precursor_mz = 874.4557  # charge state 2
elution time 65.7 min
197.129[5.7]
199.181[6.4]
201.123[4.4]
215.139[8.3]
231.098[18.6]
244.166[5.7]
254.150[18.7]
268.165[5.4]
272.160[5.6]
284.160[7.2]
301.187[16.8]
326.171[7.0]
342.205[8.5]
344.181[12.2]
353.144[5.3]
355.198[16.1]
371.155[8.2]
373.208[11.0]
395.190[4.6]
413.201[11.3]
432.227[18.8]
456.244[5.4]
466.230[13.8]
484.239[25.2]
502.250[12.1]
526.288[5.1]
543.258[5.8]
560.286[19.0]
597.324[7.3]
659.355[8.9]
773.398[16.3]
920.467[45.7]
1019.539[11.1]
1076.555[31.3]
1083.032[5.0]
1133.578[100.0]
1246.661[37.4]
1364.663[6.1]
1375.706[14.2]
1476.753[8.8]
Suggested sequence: ASITELGGVFNVQMGPK (prob. 0.99)
Modifications: none | Theoretical neutral mass: 1746.8975 Da | Intensity explained: 85% | Backbone bonds with an ion: 13 of 16 | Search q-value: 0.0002 | From protein: Eukaryotic translation initiation factor 2 subunit 1 (PSYICH_LOCUS557, A0A9P0G7B4) | Taxon: Psylliodes chrysocephalus | Observed mass: 1746.897 Da | Residues whose order the peaks leave open: A1-I3, P16-K17
Annotated peaks: 197.129 (internal IT-H2O), 201.123 (internal SI), 215.139 (internal IT), 231.098 (internal TE), 244.166 (y2), 254.150 (b3-H2O), 272.160 (b3), 284.160 (y3-NH3), 301.187 (y3), 326.171 (internal ITE-H2O), 344.181 (internal ITE), 355.198 (b4-H2O), 373.208 (b4), 432.227 (y4), 484.239 (b5-H2O), 502.250 (b5), 543.258 (y5-NH3), 560.286 (y5), 597.324 (b6-H2O), 659.355 (y6), 773.398 (y7), 920.467 (y8), 1019.539 (y9), 1076.555 (y10), 1133.578 (y11), 1246.661 (y12), 1375.706 (y13), 1476.753 (y14)

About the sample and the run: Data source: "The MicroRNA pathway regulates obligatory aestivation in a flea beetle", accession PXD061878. The sample derives from Psylliodes chrysocephalus. Sample conditions: material: whole body, adult females (pool of 4). enzyme=trypsin. Acquisition: HCD on Q Exactive.